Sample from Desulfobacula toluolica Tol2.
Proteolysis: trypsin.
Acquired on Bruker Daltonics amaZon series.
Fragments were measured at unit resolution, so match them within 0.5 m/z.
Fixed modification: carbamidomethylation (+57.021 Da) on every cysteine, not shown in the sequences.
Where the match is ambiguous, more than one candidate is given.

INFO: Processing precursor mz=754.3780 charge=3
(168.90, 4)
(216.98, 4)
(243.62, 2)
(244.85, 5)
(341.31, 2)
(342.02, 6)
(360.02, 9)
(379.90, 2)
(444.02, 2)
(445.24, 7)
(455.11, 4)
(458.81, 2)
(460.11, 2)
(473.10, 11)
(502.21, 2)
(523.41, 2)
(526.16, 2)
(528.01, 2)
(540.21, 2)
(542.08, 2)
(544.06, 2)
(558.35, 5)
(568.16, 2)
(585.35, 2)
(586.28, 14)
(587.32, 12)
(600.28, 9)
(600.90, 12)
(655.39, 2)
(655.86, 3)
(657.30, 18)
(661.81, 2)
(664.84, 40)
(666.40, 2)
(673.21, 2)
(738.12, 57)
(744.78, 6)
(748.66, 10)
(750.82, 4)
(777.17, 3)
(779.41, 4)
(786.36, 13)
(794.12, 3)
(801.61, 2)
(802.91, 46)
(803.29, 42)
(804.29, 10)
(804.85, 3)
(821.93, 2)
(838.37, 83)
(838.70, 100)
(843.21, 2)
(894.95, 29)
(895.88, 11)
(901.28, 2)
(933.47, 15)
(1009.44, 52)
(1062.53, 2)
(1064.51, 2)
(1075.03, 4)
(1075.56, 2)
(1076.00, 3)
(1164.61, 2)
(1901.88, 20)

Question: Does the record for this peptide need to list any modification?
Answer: None to report.

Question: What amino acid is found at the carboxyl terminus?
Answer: The residue is lysine (K).

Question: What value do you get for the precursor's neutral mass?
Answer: Multiplying (m/z − 1.00728) by 3 gives a neutral mass of 2260.112 Da.

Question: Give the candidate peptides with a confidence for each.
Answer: IMDLLAEFEPVSSVNRPSEK, confident

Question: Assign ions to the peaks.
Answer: 838.70 [y15++] | 738.12 [y13++] | 1009.44 [y18++] | 802.91 [y14++] | 664.84 [y12++] | 894.95 [y16++] | 1901.88 [y17] | 657.30 [b6] | 933.47 [b8] | 586.28 [b5] | 786.36 [b7] | 473.10 [b4] | 748.66 [parent-H2O+++] | 600.28 [y11++] | 360.02 [b3] | 445.24 [a4] | 342.02 [b3-H2O] | 558.35 [a5] | 244.85 [b2] | 455.11 [b4-H2O] | 1075.03 [y19++] | 216.98 [a2] | 655.86 [y12-H2O++] | 568.16 [b5-H2O] | 901.28 [b16++] | 1062.53 [b9]

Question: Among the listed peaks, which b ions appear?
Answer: b2, b3, b4, b5, b6, b7, b8, b9 and b16.

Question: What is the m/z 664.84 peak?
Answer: mz=664.84; ion=y12++; description=the last 12 residues (EPVSSVNRPSEK), charge 2+

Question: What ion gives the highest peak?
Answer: m/z 838.70 is labelled y15++, which refers to the last 15 residues (AEFEPVSSVNRPSEK), charge 2+.